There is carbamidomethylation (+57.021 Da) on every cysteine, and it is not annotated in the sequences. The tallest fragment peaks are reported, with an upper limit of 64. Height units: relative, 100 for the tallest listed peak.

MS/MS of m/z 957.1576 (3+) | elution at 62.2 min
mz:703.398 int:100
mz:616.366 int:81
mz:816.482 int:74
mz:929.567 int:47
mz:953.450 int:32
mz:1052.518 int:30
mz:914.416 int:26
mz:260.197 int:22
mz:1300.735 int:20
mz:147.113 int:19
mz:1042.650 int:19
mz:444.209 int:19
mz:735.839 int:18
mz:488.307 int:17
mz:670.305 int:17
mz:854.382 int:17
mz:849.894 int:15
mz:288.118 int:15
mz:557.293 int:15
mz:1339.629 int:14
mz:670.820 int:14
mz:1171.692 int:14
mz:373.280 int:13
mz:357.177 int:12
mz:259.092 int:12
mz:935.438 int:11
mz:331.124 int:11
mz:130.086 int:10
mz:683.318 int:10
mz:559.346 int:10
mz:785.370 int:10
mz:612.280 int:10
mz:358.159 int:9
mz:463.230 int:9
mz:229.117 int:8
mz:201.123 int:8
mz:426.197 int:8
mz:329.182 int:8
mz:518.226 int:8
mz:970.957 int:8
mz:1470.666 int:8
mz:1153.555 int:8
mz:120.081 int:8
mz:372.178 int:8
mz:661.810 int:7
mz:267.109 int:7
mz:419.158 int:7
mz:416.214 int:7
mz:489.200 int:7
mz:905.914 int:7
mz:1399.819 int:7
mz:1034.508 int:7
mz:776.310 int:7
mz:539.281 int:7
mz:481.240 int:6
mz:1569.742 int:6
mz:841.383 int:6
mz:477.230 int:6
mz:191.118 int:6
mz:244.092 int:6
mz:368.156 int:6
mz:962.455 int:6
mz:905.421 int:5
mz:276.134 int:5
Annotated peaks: 130.086 (y1-NH3), 147.113 (y1), 201.123 (internal VT), 229.117 (internal VE), 244.092 (internal GAD), 259.092 (internal EE), 260.197 (y2), 267.109 (b2), 288.118 (internal TGE), 329.182 (internal LSGA), 331.124 (internal SGAD), 357.177 (internal GADI), 358.159 (internal VEE), 368.156 (b3), 372.178 (internal EEL), 373.280 (y3), 419.158 (internal TGEM), 463.230 (b4-H2O), 477.230 (b9^2), 481.240 (b4), 488.307 (y4), 489.200 (internal EMVE), 559.346 (y5), 612.280 (b5), 616.366 (y6), 661.810 (b13-NH3^2), 683.318 (b6), 703.398 (y7), 735.839 (b14^2), 785.370 (b15^2), 816.482 (y8), 841.383 (b16-NH3^2), 849.894 (b16^2), 854.382 (b8), 914.416 (b17^2), 929.567 (y9), 935.438 (b9-H2O), 953.450 (b9), 970.957 (b18^2), 1034.508 (b10-H2O), 1042.650 (y10), 1052.518 (b10), 1171.692 (y11), 1300.735 (y12), 1339.629 (b13), 1470.666 (b14), 1569.742 (b15)
Match: Q[+0.9840]HTIMAGNVVTGEMVEELILSGADIIK
ID confidence: 0.99
PTMs: deamidation on Q1 | Molecular formula: C124H209N31O42S2 | Monoisotopic mass: 2868.4613 Da | Mass error: -3.6 ppm | Explained intensity: 84% | From protein: GMP reductase 2 (GMPR2, Q9P2T1) | Location: 151-177 | Taxon: Homo sapiens | Neutral mass: 2868.451 Da | Residues whose order the peaks leave open: Q1-H2, G7-N8, T11-E13

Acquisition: Sample organism: Homo sapiens. These are HCD spectra.